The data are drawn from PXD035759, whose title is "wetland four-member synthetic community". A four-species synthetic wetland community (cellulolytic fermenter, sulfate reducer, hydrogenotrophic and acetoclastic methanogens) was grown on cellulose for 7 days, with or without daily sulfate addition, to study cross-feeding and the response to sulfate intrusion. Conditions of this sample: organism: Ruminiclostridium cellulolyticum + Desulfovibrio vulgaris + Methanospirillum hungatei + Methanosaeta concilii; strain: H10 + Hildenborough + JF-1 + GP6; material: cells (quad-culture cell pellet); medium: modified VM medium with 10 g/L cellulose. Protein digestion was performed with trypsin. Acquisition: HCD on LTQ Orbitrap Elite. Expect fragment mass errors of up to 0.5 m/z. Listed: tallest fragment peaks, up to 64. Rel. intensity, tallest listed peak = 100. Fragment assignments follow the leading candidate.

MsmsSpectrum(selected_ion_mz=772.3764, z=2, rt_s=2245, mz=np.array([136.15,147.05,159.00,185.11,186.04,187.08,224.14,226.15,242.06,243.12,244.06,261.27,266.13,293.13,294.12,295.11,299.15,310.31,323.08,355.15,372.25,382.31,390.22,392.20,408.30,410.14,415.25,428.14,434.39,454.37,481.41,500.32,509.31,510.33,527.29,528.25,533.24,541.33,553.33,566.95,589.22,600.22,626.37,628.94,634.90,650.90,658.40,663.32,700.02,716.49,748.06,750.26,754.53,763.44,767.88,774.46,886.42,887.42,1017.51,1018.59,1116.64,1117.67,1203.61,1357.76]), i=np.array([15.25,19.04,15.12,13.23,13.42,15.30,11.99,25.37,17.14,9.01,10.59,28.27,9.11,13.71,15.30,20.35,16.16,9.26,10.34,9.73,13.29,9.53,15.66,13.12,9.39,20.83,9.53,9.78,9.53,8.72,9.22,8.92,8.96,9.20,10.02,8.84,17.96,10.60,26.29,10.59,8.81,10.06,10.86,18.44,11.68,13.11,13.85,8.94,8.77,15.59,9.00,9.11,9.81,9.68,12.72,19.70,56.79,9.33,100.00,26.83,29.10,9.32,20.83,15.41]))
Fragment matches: 136.15 imm Y, 147.05 y1, 187.08 b2, 226.15 b3-H2O, 244.06 b3, 261.27 y2, 323.08 b4-H2O, 372.25 y3-H2O, 390.22 y3, 410.14 b5-H2O, 428.14 b5, 509.31 b6-H2O or y8^2, 527.29 b6, 553.33 y4, 650.90 y11^2, 658.40 b7, 716.49 y5, 763.44 precursor-H2O^2, 886.42 y7, 887.42 y7 13C, 1017.51 y8, 1018.59 y8 13C, 1116.64 y9, 1117.67 y9 13C, 1203.61 y10, 1357.76 y12
Best candidate: VSGPSVMLGYYENK (prob. 0.99)
Precursor error: -0.4 ppm
Share of listed intensity explained: 55%
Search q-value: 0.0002
Source protein: AMP-dependent synthetase and ligase (Ccel_2472, B8I635)
Residues: 410-423
Neutral mass: 1542.738 Da